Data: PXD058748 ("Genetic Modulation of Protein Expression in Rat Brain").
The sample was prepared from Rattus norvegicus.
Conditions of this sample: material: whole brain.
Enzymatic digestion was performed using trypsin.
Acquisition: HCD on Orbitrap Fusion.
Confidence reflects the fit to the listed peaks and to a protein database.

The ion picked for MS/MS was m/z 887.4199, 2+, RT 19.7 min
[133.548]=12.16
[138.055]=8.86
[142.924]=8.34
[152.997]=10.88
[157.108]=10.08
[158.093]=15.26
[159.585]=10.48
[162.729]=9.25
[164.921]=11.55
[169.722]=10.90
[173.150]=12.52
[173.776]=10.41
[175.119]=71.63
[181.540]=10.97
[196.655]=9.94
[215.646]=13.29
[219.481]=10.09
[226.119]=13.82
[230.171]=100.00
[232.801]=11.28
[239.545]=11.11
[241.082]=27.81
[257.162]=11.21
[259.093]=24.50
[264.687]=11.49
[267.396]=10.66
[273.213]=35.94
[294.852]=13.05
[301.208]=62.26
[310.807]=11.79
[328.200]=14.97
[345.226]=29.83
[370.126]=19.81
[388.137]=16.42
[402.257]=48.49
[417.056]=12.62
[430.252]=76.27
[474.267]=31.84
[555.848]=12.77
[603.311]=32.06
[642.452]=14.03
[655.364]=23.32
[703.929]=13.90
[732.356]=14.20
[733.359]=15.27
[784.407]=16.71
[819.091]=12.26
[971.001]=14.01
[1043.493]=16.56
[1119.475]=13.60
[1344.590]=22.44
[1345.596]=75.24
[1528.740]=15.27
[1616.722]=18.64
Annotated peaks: 175.119 is y1 | 345.226 is y3 | 474.267 is y4 | 603.311 is y5 | 732.356 is y6 | 1119.475 is y9 | 1344.590 is y11 | 301.208 is b1 | 430.252 is b2 | 655.364 is b4 | 784.407 is b5 | 157.108 is y1-H2O | 158.093 is y1-NH3 | 257.162 is y2-NH3 | 328.200 is y3-NH3 | 273.213 is a1 | 402.257 is a2 | 226.119 is internal-PQ | 241.082 is internal-EE-H2O | 259.093 is internal-EE | 370.126 is internal-EEE-H2O | 388.137 is internal-EEE | 230.171 is intact tag
ID: [TMT6plex]-AEPQEEEEEEAVR, 99%
PTMs: a TMT 6/10/11-plex tag on the N-terminus
Molecular formula: C70[13C]4H117N18[15N]O31
Calculated monoisotopic mass: 1772.8267 Da
Share of listed intensity explained: 62%
Cleavages seen: 9 of 12
Neutral mass: 1772.825 Da
Order not fixed by the main ion series: P3-Q4, A11-V12